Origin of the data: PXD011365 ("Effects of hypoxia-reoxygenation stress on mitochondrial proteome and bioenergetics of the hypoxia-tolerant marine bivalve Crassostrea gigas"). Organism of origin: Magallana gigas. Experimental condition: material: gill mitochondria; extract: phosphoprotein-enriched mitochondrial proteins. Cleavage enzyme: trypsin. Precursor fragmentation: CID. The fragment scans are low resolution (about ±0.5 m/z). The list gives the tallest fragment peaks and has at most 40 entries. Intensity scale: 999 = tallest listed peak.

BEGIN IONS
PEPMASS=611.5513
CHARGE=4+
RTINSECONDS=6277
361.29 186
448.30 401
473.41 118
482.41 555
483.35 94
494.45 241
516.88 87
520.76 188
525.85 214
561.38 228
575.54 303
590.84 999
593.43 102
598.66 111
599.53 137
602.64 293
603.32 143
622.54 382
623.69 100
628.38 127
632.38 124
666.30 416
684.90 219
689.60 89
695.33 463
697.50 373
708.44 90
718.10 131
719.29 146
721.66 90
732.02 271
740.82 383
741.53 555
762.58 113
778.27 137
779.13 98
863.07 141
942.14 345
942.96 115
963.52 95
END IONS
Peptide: VHHQAC[Carbamidomethyl]STLDPFSPFSALSSVR (highly likely)
Mods: carbamidomethylation on C6 | Elemental formula: C107H163N31O33S | Calculated mass: 2442.1750 Da | Precursor mass error: +0.4 ppm | Matched intensity: 53% | Cleavages seen: 9 of 21 | Measured neutral mass: 2442.176 Da | Residues the ladder does not order: V1-D10, P14-F15, S20-R22
Fragment ions: 361.29 y3; 448.30 y4; 482.41 y9 2+; 494.45 b13 3+; 525.85 y10 2+; 561.38 y5; 575.54 b10 2+; 599.53 y11 2+; 632.38 y6; 666.30 b18 3+; 695.33 b19 3+; 697.50 b12 2+; 719.29 y7; 732.02 b13-H2O 2+; 740.82 b13 2+; 863.07 b15 2+; 942.14 b17 2+; 963.52 y9